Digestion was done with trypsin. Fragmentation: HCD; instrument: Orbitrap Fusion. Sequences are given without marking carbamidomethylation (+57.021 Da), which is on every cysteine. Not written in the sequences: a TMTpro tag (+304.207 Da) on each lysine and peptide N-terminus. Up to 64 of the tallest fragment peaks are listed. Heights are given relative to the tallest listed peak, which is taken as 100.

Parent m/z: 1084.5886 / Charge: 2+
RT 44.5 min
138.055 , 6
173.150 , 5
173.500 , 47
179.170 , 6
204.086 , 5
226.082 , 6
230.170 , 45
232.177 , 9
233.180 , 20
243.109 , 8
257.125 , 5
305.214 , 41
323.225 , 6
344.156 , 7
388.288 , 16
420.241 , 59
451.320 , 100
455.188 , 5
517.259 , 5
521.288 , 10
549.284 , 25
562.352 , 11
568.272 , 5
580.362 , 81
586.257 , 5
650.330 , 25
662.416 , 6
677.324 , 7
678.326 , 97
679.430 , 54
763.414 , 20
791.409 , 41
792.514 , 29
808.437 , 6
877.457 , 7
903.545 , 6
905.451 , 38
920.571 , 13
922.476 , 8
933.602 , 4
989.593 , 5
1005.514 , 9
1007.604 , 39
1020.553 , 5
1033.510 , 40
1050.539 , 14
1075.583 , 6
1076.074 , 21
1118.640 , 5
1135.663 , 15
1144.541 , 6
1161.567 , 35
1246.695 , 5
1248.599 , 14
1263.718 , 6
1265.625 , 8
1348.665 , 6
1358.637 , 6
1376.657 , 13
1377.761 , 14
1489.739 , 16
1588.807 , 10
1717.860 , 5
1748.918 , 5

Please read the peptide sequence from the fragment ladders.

Since the precursor at m/z 1084.5886 has charge 2+, its neutral mass is 2167.163 Da.

Reading from the C-terminal end, the y series starts at water plus a proton (19.018):
y1 451.320: +432.302 = K(+304.21)
y2 580.362: +129.042 = E
y3 679.430: +99.068 = V
y4 792.514: +113.084 = L/I
y5 920.571: +128.057 = Q
y6 1007.604: +87.033 = S
y7 1135.663: +128.059 = Q
y8 1263.718: +128.055 = Q
y9 1377.761: +114.043 = N
y(n) 1748.918: +371.157 = a gap (residues unknown)
Step from the last y ion to MH+: 419.25 = D with the terminal +304.21

Start at 1.007 (a proton) and follow the b series from the N-terminus:
b1 420.241: +419.234 = D with the terminal +304.21
b2 549.284: +129.043 = E
b3 678.326: +129.042 = E
b4 791.409: +113.083 = L/I
b5 905.451: +114.042 = N
b6 1033.510: +128.059 = Q
b7 1161.567: +128.057 = Q
b8 1248.599: +87.032 = S
b9 1376.657: +128.058 = Q
b10 1489.739: +113.082 = L/I
b11 1588.807: +99.068 = V
b12 1717.860: +129.053 = E
Delta (MH+ - H2O - last b): 432.30 = K(+304.21)

Peptide matched to the spectrum: DEEINQQSQLVEK, computed mass 2167.162 Da. Telling L from I takes more than these masses.

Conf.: almost certain
Ions assigned:
| m/z | ion |
|---|---|
| 243.109 | NQ internal |
| 257.125 | QQ internal |
| 305.214 | whole tag |
| 344.156 | QQS internal |
| 420.241 | b1 |
| 451.320 | y1 |
| 521.288 | a2 |
| 549.284 | b2 |
| 562.352 | y2-H2O |
| 580.362 | y2 |
| 650.330 | a3 |
| 678.326 | b3 |
| 679.430 | y3 |
| 763.414 | a4 |
| 791.409 | b4 |
| 792.514 | y4 |
| 877.457 | a5 |
| 903.545 | y5-NH3 |
| 905.451 | b5 |
| 920.571 | y5 |
| 989.593 | y6-H2O |
| 1005.514 | a6 |
| 1007.604 | y6 |
| 1033.510 | b6 |
| 1075.583 | precursor-H2O(2+) |
| 1076.074 | precursor-NH3(2+) |
| 1118.640 | y7-NH3 |
| 1135.663 | y7 |
| 1144.541 | b7-NH3 |
| 1161.567 | b7 |
| 1246.695 | y8-NH3 |
| 1248.599 | b8 |
| 1263.718 | y8 |
| 1348.665 | a9 |
| 1358.637 | b9-H2O |
| 1376.657 | b9 |
| 1377.761 | y9 |
| 1489.739 | b10 |
| 1588.807 | b11 |
| 1717.860 | b12 |
| 1748.918 | y12 |